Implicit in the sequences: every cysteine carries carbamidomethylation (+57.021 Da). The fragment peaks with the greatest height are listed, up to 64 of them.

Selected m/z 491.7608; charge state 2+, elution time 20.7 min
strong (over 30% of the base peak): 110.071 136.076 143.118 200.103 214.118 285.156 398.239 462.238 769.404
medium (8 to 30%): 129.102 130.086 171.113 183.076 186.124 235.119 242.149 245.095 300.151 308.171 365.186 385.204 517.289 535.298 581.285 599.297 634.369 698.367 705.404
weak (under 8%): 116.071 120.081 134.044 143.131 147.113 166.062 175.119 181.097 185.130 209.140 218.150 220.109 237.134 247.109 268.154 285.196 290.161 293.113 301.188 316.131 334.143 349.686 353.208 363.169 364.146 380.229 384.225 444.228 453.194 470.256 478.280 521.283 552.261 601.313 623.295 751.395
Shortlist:
* (carb)-GIAVHPM(ox)AK [85%]
* other [15%]
Calculated monoisotopic mass: 981.5066 Da
Error: +0.5 ppm
Taxon: Homo sapiens
Observed mass: 981.507 Da
Order taken from the database: G1-I2
Peak labels: 110.071 H immonium | 129.102 y1-H2O | 130.086 y1-NH3 | 143.118 int AV-CO | 147.113 y1 | 171.113 int AV | 185.130 int IA | 186.124 a2 | 209.140 int VH-CO | 214.118 b2 | 218.150 y2 | 235.119 int HP | 237.134 int VH | 245.095 int PM(ox) | 268.154 y5-CH4SO^2 | 285.156 b3 | 300.151 y5^2 | 301.188 y3-CH4SO | 308.171 int AVH | 316.131 int PM(ox)A | 349.686 y6^2 | 353.208 y7-CH4SO^2 | 365.186 y3 | 384.225 b4 | 385.204 y7^2 | 398.239 y4-CH4SO | 444.228 y4-H2O | 453.194 int HPM(ox)A | 462.238 y4 | 521.283 b5 | 535.298 y5-CH4SO | 599.297 y5 | 634.369 y6-CH4SO | 698.367 y6 | 705.404 y7-CH4SO | 769.404 y7

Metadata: Taxon: Homo sapiens. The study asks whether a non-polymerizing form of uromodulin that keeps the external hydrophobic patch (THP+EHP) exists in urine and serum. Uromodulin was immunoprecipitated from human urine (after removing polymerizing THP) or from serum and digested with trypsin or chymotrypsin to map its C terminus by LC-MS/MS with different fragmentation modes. Experimental condition: material: urine; method: Orbitrap Exploris 480, FAIMS 3 compensation voltages, 180 min gradient. Digestion protease: trypsin. The peptide ions were fragmented by HCD.